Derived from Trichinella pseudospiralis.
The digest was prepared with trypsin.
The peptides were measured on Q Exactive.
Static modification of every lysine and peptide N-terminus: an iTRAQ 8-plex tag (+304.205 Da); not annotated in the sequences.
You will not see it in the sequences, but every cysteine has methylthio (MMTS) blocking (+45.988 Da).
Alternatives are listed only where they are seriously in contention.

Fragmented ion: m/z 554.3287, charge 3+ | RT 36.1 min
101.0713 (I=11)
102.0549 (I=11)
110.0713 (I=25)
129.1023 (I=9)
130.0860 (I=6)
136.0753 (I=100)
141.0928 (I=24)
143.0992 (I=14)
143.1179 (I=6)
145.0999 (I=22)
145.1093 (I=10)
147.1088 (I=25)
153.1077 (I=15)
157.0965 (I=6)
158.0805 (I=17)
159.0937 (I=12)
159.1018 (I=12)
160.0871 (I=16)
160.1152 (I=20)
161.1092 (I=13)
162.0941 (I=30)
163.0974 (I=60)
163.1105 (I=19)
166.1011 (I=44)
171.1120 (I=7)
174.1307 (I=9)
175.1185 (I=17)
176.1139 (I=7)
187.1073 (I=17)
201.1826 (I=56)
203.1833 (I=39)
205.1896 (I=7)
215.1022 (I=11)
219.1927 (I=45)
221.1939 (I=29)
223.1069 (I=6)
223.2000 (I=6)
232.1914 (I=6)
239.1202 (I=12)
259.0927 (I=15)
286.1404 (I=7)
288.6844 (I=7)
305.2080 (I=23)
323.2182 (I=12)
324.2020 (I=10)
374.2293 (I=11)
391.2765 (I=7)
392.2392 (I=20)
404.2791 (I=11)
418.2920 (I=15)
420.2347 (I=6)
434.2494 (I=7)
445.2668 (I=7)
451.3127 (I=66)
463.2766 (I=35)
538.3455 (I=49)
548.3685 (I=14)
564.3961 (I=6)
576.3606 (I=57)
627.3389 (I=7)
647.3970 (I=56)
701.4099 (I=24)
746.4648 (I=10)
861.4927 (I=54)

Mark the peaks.
451.3127 [y_1 +K]; 538.3455 [y_2 +S]; 701.4099 [y_3 +Y]; 392.2392 [b_1 +S]; 463.2766 [b_2 +A]; 576.3606 [b_3 +L]; 647.3970 [b_4 +A]; 746.4648 [b_5 +V]; 861.4927 [b_6 +D]; 445.2668 [b_2-H2O]; 548.3685 [a_3]; 136.0753 [Y immonium]; 305.2080 [tag ion]

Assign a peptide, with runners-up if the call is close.
1) SALAVDVYSK: near certain